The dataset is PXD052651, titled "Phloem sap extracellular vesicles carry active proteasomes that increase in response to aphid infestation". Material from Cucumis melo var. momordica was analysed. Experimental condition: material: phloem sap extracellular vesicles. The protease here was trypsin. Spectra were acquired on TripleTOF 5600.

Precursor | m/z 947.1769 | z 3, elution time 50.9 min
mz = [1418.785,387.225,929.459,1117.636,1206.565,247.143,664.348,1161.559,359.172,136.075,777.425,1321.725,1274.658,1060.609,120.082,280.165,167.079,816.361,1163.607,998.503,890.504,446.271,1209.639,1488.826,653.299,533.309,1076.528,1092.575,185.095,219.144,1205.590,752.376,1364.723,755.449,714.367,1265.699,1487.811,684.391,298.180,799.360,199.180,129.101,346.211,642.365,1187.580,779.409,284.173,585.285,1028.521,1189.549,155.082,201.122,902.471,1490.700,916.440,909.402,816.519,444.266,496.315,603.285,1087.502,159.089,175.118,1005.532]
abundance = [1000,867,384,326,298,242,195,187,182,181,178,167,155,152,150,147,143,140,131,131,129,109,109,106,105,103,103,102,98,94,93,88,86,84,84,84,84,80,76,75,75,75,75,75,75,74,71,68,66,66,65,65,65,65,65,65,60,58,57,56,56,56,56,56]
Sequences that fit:
1. VFVPGQANNAYIFPGFGLGLIMSGTIR [90%]
Precursor mass error: +7.0 ppm
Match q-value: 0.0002
Precursor neutral mass: 2838.509 Da
Residues the ladder does not order: V1-F2, P4-A10, G15-F16, L18-G19, G24-I26
Peak annotations: y1 at 175.118 | y4 at 446.271 | y5 at 533.309 | y6 at 664.348 | y7 at 777.425 | y8 at 890.504 | y10 at 1060.609 | y11 at 1117.636 | y13 at 1321.725 | y14 at 1418.785 | b2 at 247.143 | b3 at 346.211 | b10 at 998.503 | b11 at 1161.559 | b12 at 1274.658 | y19-NH3^2 at 1005.532 | PG internal at 155.082 | PGFG internal at 359.172 | Imm-F at 120.082 | Imm-Y at 136.075